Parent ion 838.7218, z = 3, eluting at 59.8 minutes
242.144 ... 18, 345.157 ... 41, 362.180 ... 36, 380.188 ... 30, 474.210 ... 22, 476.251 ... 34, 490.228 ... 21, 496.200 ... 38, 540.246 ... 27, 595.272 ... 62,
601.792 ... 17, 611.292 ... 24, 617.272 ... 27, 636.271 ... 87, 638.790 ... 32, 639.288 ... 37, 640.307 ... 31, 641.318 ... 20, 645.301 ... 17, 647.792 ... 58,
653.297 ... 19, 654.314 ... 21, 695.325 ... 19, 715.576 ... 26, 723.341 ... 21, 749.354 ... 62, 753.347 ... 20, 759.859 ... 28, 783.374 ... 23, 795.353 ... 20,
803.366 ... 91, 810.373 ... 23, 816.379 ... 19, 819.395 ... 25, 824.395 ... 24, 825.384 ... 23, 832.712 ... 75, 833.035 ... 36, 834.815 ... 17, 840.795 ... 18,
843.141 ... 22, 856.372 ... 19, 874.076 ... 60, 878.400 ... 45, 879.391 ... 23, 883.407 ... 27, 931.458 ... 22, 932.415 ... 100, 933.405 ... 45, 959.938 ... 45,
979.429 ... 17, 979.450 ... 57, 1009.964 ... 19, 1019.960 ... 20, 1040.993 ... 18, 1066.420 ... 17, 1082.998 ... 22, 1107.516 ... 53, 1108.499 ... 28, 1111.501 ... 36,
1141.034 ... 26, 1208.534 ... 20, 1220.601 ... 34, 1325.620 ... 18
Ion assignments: y4 476.251; y5 +C(cam) 636.271; y6 +I 749.354; y7 +E 878.400; y8 +T 979.450; y8++ 490.228; y9 +Q 1107.516; y10 +L 1220.601; y11++ +S 654.314; b3 +HEI 380.188; b5 +PY 640.307; b6 +Y 803.366; b7 +E 932.415; b8++ +F 540.246; b10++ +QS 647.792; b14++ 883.407; b16++ +IC(cam) 1019.960; y10-H2O++ 601.792; y11-H2O++ 645.301; y13-NH3++ 783.374; b3-H2O 362.180; b9-H2O++ 595.272; b10-H2O++ 638.790; b10-NH3++ 639.288; b11-H2O++ 695.325; b12-NH3++ 759.859; b13-NH3++ 810.373; parent-H2O+++ 832.712; parent-NH3+++ 833.035
Sequence: HEIPYYEFQSLQTEIC(cam)SQNK
Assignment confidence: 99%
Could also be: none found
Elemental formula: C111H164N28O37S
Monoisotopic mass: 2513.1533 Da
Precursor error: -3.9 ppm
Bond coverage: 13 of 19
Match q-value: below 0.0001
Species: Homo sapiens
Measured neutral mass: 2513.144 Da
Order not fixed by the main ion series: H1-I3, P4-Y5, S17-K20

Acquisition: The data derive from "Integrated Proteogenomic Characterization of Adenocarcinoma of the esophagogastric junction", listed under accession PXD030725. This one is from Homo sapiens. Sample conditions: material: esophagogastric junction tissue. Proteins were proteolysed with trypsin. The instrument in this experiment was autoflex.